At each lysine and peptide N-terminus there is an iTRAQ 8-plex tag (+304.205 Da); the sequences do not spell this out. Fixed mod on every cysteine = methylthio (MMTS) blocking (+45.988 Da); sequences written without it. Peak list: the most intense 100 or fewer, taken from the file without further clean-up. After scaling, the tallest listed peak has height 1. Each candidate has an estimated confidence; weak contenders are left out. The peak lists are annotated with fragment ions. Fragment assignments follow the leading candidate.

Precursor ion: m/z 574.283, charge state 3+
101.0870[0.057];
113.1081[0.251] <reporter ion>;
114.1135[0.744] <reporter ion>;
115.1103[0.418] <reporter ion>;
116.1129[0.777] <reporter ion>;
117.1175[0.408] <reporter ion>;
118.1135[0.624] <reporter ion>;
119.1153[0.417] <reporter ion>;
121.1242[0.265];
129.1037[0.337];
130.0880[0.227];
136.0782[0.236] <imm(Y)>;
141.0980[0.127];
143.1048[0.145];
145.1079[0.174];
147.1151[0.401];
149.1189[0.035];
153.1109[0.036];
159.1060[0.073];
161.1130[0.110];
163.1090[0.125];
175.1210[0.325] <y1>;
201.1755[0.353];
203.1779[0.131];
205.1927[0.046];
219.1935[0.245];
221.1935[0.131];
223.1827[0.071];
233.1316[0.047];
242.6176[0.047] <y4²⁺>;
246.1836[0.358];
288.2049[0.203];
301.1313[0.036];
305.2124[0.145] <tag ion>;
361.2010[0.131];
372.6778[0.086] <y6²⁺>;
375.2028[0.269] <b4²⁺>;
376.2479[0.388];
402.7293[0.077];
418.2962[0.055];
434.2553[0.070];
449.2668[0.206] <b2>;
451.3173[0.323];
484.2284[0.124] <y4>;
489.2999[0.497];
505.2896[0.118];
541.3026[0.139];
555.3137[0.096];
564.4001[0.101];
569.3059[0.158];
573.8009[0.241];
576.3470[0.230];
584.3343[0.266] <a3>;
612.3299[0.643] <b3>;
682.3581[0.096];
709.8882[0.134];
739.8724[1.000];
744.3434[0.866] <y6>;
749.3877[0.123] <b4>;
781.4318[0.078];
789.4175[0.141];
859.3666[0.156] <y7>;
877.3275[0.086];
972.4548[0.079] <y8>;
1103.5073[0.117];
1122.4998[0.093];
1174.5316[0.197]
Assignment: SGYHIDPYHGDR
How sure: secure
Modifications: only the fixed ones; Calculated monoisotopic mass: 1719.8272 Da; Explained intensity: 46%; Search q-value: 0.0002; Order taken from the database: S1-G2, P7-Y8, H9-D11

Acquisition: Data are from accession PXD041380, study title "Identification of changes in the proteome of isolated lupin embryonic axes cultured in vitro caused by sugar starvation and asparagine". Species listed for the study: Lupinus albus and Lupinus mutabilis. Sample details: material: embryonic axes; time: 96 h in vitro culture; medium: Heller medium. Digestion: trypsin. The measurements were made on Q Exactive.